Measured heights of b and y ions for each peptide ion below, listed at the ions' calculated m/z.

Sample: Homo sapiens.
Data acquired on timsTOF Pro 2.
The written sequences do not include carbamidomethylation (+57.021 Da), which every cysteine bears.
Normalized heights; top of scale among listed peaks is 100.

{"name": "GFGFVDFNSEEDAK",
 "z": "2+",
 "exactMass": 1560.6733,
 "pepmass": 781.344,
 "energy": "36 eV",
 "peakList": {"1054.432": [100, "y9+"],"1153.501": [51, "y10+"],"939.405": [36, "y8+"],"792.337": [31, "y7+"],"409.187": [28, "b4+"],"508.255": [21, "b5+"],"262.119": [21, "b3+"],"678.294": [21, "y6+"],"623.282": [13, "b6+"],"1357.591": [11, "y12+"],"333.177": [8, "y3+"],"462.219": [8, "y4+"],"591.262": [7, "y5+"],"770.351": [7, "b7+"],"1300.569": [5, "y11+"],"884.394": [4, "b8+"],"205.097": [3, "b2+"],"218.150": [3, "y2+"],"1344.538": [2, "b12+"],"971.426": [2, "b9+"],"1100.468": [2, "b10+"],"1229.511": [1, "b11+"],"1415.575": [1, "b13+"]}}

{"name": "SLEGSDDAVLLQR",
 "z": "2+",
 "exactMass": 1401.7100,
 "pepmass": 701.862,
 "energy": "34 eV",
 "peakList": {"1073.559": [100, "y10+"],"529.346": [81, "y4+"],"303.178": [79, "y2+"],"874.379": [60, "b9+"],"699.451": [60, "y6+"],"814.478": [59, "y7+"],"628.414": [56, "y5+"],"416.262": [53, "y3+"],"1016.537": [49, "y9+"],"589.246": [46, "b6+"],"330.166": [41, "b3+"],"929.505": [36, "y8+"],"1202.601": [36, "y11+"],"987.463": [31, "b10+"],"775.310": [30, "b8+"],"1100.547": [30, "b11+"],"704.273": [18, "b7+"],"474.219": [7, "b5+"]}}

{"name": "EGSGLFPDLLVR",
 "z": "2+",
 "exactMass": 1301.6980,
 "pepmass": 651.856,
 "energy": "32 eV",
 "peakList": {"712.435": [100, "y6+"],"859.504": [81, "y7+"],"444.209": [41, "b5+"],"591.277": [32, "b6+"],"387.271": [23, "y3+"],"500.355": [22, "y4+"],"615.382": [22, "y5+"],"688.330": [18, "b7+"],"1116.641": [16, "y10+"],"972.588": [14, "y8+"],"1029.609": [8, "y9+"],"331.125": [6, "b4+"],"916.441": [3, "b9+"]}}

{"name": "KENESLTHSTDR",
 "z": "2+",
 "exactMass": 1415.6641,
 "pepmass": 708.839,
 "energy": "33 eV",
 "peakList": {"716.332": [100, "y6+"],"1045.491": [77, "y9+"],"615.284": [37, "y5+"],"1288.576": [37, "y11+"],"829.416": [36, "y7+"],"501.230": [31, "b4+"],"701.346": [29, "b6+"],"916.448": [9, "y8+"]}}

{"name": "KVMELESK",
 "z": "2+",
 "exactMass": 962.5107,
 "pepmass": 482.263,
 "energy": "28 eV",
 "peakList": {"736.355": [100, "y6+"],"835.423": [41, "y7+"],"605.314": [17, "y5+"],"476.271": [14, "y4+"],"730.380": [13, "b6+"],"234.145": [12, "y2+"],"363.187": [12, "y3+"],"817.412": [8, "b7+"],"359.211": [7, "b3+"],"488.254": [6, "b4+"],"228.171": [5, "b2+"],"601.338": [4, "b5+"]}}

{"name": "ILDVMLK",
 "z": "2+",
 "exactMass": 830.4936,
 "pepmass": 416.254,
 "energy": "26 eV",
 "peakList": {"260.197": [100, "y2+"],"718.417": [98, "y6+"],"605.333": [87, "y5+"],"391.237": [83, "y3+"],"490.306": [48, "y4+"],"441.271": [36, "b4+"],"342.202": [33, "b3+"],"572.311": [32, "b5+"]}}

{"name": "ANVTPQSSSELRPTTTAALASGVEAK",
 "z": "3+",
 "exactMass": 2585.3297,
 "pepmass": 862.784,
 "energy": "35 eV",
 "peakList": {"1101.074": [100, "y22++"],"285.156": [74, "b3+"],"386.203": [74, "b4+"],"1151.598": [72, "y23++"],"1201.132": [70, "y24++"],"988.518": [67, "y20++"],"793.449": [62, "y16++"],"906.958": [58, "b18++"],"774.436": [55, "y8+"],"661.352": [54, "y7+"],"698.347": [50, "b7+"],"901.486": [49, "y18++"],"1052.548": [48, "y21++"],"590.314": [26, "y6+"],"503.282": [22, "y5+"],"1114.537": [22, "b11+"],"945.002": [12, "y19++"]}}

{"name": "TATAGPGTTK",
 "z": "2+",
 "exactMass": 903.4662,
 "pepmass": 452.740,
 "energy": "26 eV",
 "peakList": {"732.389": [100, "y8+"],"631.341": [80, "y7+"],"560.304": [50, "y6+"],"503.282": [48, "y5+"],"274.140": [42, "b3+"],"803.426": [27, "y9+"],"406.230": [25, "y4+"],"248.160": [21, "y2+"],"349.208": [18, "y3+"]}}

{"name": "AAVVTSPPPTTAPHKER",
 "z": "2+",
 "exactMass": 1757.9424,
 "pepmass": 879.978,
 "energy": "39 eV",
 "peakList": {"1133.606": [100, "y10+"],"529.298": [59, "b6+"],"666.368": [58, "y5+"],"1317.691": [50, "y12+"],"1230.659": [47, "y11+"],"737.405": [38, "y6+"],"921.504": [38, "b10+"],"626.351": [37, "b7+"],"1036.553": [35, "y9+"],"442.266": [34, "b5+"],"939.501": [18, "y8+"]}}

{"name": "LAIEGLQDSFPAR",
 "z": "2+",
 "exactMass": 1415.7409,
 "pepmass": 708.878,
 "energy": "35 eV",
 "peakList": {"692.336": [100, "y6+"],"990.500": [79, "y9+"],"1119.543": [76, "y10+"],"343.209": [63, "y3+"],"298.213": [35, "b3+"],"484.277": [32, "b5+"],"490.277": [27, "y4+"],"1232.627": [27, "y11+"],"577.309": [25, "y5+"],"820.395": [23, "y7+"],"427.255": [20, "b4+"],"725.419": [19, "b7+"],"933.479": [18, "y8+"],"1303.664": [18, "y12+"],"597.361": [13, "b6+"],"1171.599": [12, "b11+"],"927.478": [9, "b9+"],"840.446": [9, "b8+"],"1074.547": [7, "b10+"]}}

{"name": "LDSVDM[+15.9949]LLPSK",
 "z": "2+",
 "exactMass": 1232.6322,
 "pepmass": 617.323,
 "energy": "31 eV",
 "peakList": {"331.198": [100, "y3+"],"903.449": [50, "b8+"],"677.281": [37, "b6+"],"444.282": [32, "y4+"],"1005.529": [24, "y9+"],"790.365": [20, "b7+"],"1000.502": [19, "b9+"],"819.428": [13, "y7+"],"557.366": [12, "y5+"]}}